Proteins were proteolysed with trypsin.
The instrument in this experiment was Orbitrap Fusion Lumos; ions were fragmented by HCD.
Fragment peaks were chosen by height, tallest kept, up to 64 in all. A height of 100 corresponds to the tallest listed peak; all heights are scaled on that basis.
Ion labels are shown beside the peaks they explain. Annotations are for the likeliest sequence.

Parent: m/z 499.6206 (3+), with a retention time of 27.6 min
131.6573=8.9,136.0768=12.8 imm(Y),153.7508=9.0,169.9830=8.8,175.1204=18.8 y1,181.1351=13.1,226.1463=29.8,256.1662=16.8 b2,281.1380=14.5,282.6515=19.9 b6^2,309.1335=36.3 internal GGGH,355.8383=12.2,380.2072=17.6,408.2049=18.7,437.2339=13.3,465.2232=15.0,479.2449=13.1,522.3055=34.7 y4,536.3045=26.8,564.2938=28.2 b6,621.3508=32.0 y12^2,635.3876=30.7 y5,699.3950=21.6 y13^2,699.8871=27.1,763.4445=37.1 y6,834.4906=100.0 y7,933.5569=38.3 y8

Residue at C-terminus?
Arginine [R].

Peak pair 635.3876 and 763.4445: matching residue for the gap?
Gap 128.0569: glutamine (Q), residue mass 128.0586.

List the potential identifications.
#1 VK[Formyl]GGGHVAQIYAIR	very likely

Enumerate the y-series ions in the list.
y1, y4, y5, y6, y7, y8, y12 and y13.

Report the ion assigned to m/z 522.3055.
The peak at m/z 522.3055 comes from y4, that is, the last 4 residues (YAIR), charge 1+.